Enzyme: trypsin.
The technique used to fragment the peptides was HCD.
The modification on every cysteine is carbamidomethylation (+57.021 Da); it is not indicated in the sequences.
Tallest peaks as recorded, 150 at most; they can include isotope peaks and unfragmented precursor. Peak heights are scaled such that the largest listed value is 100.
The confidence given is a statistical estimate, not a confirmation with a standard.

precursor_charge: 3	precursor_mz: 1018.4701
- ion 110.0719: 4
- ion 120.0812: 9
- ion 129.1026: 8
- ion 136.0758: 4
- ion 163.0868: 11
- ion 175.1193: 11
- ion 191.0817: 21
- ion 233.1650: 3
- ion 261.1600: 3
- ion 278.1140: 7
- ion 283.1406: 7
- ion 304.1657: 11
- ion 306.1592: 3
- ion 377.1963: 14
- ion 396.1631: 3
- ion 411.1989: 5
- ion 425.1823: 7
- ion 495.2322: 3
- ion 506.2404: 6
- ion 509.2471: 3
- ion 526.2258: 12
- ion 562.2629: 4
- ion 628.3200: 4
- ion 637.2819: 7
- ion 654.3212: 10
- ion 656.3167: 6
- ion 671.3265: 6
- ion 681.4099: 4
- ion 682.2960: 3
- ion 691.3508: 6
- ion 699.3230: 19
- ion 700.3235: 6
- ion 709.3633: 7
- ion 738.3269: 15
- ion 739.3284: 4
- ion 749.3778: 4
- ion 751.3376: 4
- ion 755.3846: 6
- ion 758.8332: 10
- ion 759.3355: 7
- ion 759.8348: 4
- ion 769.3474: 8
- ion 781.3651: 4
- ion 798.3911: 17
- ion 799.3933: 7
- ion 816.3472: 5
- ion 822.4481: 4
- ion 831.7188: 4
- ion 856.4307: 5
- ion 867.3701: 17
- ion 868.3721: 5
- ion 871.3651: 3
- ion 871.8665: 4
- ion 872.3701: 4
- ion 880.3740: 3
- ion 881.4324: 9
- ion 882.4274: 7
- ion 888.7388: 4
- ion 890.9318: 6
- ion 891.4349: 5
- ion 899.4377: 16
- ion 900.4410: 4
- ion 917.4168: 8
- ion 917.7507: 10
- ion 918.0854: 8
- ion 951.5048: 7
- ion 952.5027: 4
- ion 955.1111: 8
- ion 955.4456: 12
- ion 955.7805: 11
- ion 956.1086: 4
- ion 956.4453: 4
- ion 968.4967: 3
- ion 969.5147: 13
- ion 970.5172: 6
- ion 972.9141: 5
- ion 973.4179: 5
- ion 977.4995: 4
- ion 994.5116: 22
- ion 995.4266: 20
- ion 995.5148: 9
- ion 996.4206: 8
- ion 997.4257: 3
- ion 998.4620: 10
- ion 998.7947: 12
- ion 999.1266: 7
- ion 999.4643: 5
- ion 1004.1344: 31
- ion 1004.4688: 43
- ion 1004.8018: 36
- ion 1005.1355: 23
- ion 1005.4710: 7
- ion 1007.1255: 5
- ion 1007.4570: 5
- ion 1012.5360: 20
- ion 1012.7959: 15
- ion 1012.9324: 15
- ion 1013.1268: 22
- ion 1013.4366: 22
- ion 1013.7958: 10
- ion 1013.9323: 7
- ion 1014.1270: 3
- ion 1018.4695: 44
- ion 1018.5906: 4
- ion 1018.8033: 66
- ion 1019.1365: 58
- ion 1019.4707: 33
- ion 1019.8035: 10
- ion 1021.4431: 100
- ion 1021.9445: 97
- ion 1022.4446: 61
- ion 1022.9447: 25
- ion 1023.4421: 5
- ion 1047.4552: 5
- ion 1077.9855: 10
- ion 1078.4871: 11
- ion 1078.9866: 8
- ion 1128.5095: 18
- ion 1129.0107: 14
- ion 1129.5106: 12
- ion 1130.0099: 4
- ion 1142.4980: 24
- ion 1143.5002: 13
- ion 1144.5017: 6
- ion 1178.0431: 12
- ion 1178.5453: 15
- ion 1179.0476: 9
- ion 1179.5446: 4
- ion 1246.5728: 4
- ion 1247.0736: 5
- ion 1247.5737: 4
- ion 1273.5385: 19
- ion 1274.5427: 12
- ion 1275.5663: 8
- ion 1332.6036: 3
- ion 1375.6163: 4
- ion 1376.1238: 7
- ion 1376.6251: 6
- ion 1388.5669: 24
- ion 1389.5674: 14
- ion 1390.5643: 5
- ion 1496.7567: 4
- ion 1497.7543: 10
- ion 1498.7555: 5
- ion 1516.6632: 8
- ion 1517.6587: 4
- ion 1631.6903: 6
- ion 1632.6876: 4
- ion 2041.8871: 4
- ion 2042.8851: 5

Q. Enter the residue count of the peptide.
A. A total of 26 residues.

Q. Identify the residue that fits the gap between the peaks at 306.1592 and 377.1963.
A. Between the peaks lies a gap of 71.0371, matching alanine (A), for which the residue mass is 71.0371.

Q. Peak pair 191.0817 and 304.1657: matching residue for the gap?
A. Subtraction gives 113.0840, which matches the residue mass of leucine or isoleucine (L/I) (113.0841).

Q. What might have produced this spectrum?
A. [+43.0058]-FLSNGHVTIPGQQDKDMFQETMEAMR
Est. probability: 0.99

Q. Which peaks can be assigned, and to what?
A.
| m/z | ion |
|---|---|
| 110.0719 | immonium H |
| 120.0812 | immonium F |
| 163.0868 | a1+ |
| 175.1193 | y1+ |
| 191.0817 | b1+ |
| 283.1406 | internal PGQ |
| 304.1657 | b2+ |
| 306.1592 | y2+ |
| 377.1963 | y3+ |
| 396.1631 | internal SNGH |
| 411.1989 | internal PGQQ |
| 425.1823 | y7-H2O++ |
| 506.2404 | y4+ |
| 526.2258 | internal PGQQD |
| 562.2629 | b5+ |
| 637.2819 | y5+ |
| 654.3212 | internal PGQQDK |
| 671.3265 | a6+ |
| 682.2960 | b6-NH3+ |
| 699.3230 | b6+ |
| 700.3235 | b6+ isotope |
| 738.3269 | y6+ |
| 739.3284 | y6+ isotope |
| 758.8332 | y12++ |
| 759.3355 | y12++ isotope |
| 759.8348 | y12++ 2nd isotope |
| 781.3651 | b7-NH3+ |
| 798.3911 | b7+ |
| 799.3933 | b7+ isotope |
| 816.3472 | y13++ |
| 867.3701 | y7+ |
| 868.3721 | y7+ isotope |
| 871.3651 | y14-H2O++ |
| 871.8665 | y14-NH3++ |
| 872.3701 | y14-NH3++ isotope |
| 880.3740 | y14++ |
| 881.4324 | b8-H2O+ |
| 890.9318 | b16++ |
| 891.4349 | b16++ isotope |
| 899.4377 | b8+ |
| 900.4410 | b8+ isotope |
| 917.4168 | y24+++ |
| 917.7507 | y24+++ isotope |
| 918.0854 | y24+++ 2nd isotope |
| 955.1111 | y25+++ |
| 955.4456 | y25+++ isotope |
| 955.7805 | y25+++ 2nd isotope |
| 956.1086 | y25+++ 3rd isotope |
| 972.9141 | y16++ |
| 973.4179 | y16++ isotope |
| 994.5116 | b9-H2O+ |
| 995.4266 | y8+ |
| 995.5148 | b9-H2O+ isotope |
| 1012.7959 | precursor-NH3+++ |
| 1012.9324 | y17-NH3++ |
| 1013.1268 | precursor-NH3+++ isotope |
| 1013.4366 | y17-NH3++ isotope |
| 1013.9323 | y17-NH3++ 2nd isotope |
| 1018.4695 | precursor+++ |
| 1018.8033 | precursor+++ isotope |
| 1019.1365 | precursor+++ 2nd isotope |
| 1019.4707 | precursor+++ 3rd isotope |
| 1021.4431 | y17++ |
| 1021.9445 | y17++ isotope |
| 1022.4446 | y17++ 2nd isotope |
| 1022.9447 | y17++ 3rd isotope |
| 1077.9855 | y18++ |
| 1078.4871 | y18++ isotope |
| 1078.9866 | y18++ 2nd isotope |
| 1128.5095 | y19++ |
| 1129.0107 | y19++ isotope |
| 1129.5106 | y19++ 2nd isotope |
| 1130.0099 | y19++ 3rd isotope |
| 1142.4980 | y9+ |
| 1143.5002 | y9+ isotope |
| 1144.5017 | y9+ 2nd isotope |
| 1178.0431 | y20++ |
| 1178.5453 | y20++ isotope |
| 1179.0476 | y20++ 2nd isotope |
| 1179.5446 | y20++ 3rd isotope |
| 1246.5728 | y21++ |
| 1247.0736 | y21++ isotope |
| 1247.5737 | y21++ 2nd isotope |
| 1273.5385 | y10+ |
| 1274.5427 | y10+ isotope |
| 1375.6163 | y24++ |
| 1376.1238 | y24++ isotope |
| 1376.6251 | y24++ 2nd isotope |
| 1388.5669 | y11+ |
| 1389.5674 | y11+ isotope |
| 1390.5643 | y11+ 2nd isotope |
| 1516.6632 | y12+ |
| 1517.6587 | y12+ isotope |
| 1631.6903 | y13+ |
| 1632.6876 | y13+ isotope |
| 2041.8871 | y17+ |
| 2042.8851 | y17+ isotope |